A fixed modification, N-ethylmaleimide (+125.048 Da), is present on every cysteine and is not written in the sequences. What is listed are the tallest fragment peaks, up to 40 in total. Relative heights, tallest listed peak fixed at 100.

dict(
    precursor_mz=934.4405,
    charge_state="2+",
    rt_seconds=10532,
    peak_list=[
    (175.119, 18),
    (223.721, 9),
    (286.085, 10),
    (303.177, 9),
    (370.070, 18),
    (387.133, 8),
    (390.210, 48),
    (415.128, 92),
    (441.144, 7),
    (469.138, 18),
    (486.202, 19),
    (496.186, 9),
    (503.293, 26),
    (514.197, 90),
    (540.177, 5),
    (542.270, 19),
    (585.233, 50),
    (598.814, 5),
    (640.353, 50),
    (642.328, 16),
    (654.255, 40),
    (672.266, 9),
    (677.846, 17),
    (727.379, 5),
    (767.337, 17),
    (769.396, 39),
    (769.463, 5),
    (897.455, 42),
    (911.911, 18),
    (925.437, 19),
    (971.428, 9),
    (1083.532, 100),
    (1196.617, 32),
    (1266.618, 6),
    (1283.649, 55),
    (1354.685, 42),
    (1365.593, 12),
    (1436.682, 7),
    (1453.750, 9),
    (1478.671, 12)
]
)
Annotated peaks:
mz,ion
175.119,y1+
303.177,y2+
390.210,y3+
503.293,y4+
640.353,y5+
769.396,y6+
897.455,y7+
1083.532,y8+
542.270,y8++
1196.617,y9+
598.814,y9++
1283.649,y10+
642.328,y10++
1354.685,y11+
677.846,y11++
1453.750,y12+
727.379,y12++
286.085,b2+
415.128,b3+
514.197,b4+
585.233,b5+
672.266,b6+
971.428,b8+
1365.593,b11+
1478.671,b12+
1266.618,y10-NH3+
496.186,b4-H2O+
654.255,b6-H2O+
767.337,b7-H2O+
387.133,a3+
486.202,a4+
925.437,parent-H2O++
Top hit: CGEVASIWQEHLSQR [99%]
Modifications: only the fixed ones
Monoisotopic mass: 1866.8683 Da
Explained intensity: 91%
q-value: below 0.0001
Source protein: Protein lava lamp (lva, Q8MSS1)
Species: Drosophila melanogaster
Neutral mass: 1866.866 Da
Order taken from the database: C1-G2

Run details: The sample was sourced from Drosophila melanogaster. Conditions of this sample: strain: S2R+; material: cells; genotype: control knockdown (lacZ dsRNA). For digestion, trypsin was used. Which instrument and fragmentation? Q Exactive Plus and HCD.